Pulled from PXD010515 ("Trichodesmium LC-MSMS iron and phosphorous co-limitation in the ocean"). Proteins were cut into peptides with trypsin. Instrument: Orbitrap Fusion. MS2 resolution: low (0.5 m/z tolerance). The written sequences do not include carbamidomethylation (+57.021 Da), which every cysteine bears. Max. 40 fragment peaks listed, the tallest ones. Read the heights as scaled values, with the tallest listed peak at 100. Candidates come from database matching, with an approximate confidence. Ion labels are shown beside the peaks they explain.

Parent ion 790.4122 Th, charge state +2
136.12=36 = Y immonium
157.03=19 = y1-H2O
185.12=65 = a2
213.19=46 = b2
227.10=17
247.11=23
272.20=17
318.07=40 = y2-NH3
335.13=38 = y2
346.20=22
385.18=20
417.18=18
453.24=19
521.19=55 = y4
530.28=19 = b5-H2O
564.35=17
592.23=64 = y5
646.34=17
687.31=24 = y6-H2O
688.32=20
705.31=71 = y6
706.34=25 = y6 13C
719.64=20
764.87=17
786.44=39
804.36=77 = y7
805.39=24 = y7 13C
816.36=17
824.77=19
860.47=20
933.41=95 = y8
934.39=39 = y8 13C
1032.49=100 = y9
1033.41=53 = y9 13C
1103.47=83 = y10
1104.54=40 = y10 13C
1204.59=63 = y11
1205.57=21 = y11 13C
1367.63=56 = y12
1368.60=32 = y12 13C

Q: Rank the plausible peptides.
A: IVYTAVEVLAGECR (high, 99%)

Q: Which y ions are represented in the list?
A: y2, y4, y5, y6, y7, y8, y9, y10, y11 and y12.

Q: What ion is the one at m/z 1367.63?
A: m/z 1367.63 is y12: the last 12 residues (YTAVEVLAGECR), charge 1+.

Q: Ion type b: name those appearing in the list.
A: b2.